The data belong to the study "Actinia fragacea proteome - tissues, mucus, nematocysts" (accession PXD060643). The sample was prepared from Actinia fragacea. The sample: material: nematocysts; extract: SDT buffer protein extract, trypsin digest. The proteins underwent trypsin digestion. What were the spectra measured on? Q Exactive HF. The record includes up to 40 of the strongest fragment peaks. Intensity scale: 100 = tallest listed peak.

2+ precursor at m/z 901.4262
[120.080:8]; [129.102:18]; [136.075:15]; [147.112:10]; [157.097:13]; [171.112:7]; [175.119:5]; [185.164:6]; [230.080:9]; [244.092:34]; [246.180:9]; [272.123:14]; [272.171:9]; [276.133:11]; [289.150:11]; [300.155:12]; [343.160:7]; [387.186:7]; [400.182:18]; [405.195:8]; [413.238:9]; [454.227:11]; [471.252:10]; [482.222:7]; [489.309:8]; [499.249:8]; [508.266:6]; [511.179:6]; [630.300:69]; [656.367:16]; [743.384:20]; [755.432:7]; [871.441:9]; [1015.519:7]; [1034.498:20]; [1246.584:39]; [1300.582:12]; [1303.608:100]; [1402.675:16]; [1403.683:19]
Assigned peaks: 175.12 = y1 +R | 272.17 = y2 +P | 630.30 = y5 +PTC(+57.02) | 743.38 = y6 +L | 871.44 = y7 +Q | 1034.50 = y8 +Y | 1246.58 = y10 +PD | 1303.61 = y11 +G | 1402.68 = y12 +V | 157.10 = b2 +GV | 272.12 = b3 +D | 400.18 = b4 +Q | 499.25 = b5 +V | 482.22 = b5-NH3 | 129.10 = a2 | 471.25 = a5 | 244.09 = internal-DQ | 343.16 = internal-VDQ | 136.08 = immonium Y | 1403.68 = y12 isotope
Sequence: GVDQVGPDYQLPTC(+57.02)PR
Assignment confidence: very high
Chemical formula: C77H120N22O26S | Calculated monoisotopic mass: 1800.8465 Da | Intensity explained: 72% | Bond coverage: 11 of 15 | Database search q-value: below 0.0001 | Residues whose order the peaks leave open: G1-V2, P7-D8, P12-C14